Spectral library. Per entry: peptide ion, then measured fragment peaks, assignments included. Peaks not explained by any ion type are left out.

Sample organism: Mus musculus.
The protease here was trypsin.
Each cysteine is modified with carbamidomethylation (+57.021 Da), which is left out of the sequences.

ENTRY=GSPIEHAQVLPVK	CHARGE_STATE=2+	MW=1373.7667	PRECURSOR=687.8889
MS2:
- 343.227|98 <y3>
- 401.688|14 <b8-H2O++>
- 456.313|31 <y4>
- 501.779|13 <y9-H2O++>
- 508.266|12 <b10-NH3++>
- 615.859|83 <y11++>
- 621.301|33 <b6>
- 678.885|20 <precursor-H2O++>
- 683.447|18 <y6>
- 754.477|100 <y7>
- 820.382|22 <b8>
- 891.547|13 <y8>
- 919.458|71 <b9>
- 1020.584|26 <y9>
- 1032.538|41 <b10>
- 1133.666|12 <y10>
$$$$
Reliability: near certain, 99%